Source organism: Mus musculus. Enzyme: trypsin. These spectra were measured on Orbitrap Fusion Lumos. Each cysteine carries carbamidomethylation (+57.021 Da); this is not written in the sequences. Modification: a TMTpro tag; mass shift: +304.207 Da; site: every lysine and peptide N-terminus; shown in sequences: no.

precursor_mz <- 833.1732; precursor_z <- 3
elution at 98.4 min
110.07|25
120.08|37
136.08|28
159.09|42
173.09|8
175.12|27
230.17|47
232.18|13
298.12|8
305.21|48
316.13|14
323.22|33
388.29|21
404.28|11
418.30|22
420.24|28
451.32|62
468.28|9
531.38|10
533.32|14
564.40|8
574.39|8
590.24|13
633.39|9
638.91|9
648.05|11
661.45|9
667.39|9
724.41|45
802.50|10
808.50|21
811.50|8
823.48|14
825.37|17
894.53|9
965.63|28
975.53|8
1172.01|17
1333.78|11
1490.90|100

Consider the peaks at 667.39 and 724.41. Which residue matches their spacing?
The spacing of 57.02 matches glycine (G), whose residue mass is 57.02.

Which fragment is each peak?
451.32 = y1+ | 667.39 = y3+ | 724.41 = y4+ | 823.48 = y5+ | 894.53 = y6+ | 420.24 = b1+ | 533.32 = b2+ | 965.63 = b3+ | 638.91 = b6++ | 1490.90 = b8+ | 802.50 = b9++ | 305.21 = cleaved tag

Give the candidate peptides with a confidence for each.
DLKPLTVDLAVGSEK
Conf.: 0.99

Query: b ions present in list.
b1, b2, b3, b6, b8 and b9.

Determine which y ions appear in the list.
y1, y3, y4, y5 and y6.

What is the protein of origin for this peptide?
Nik-related protein kinase (Nrk, Q9R0G8), residues 1288 to 1302.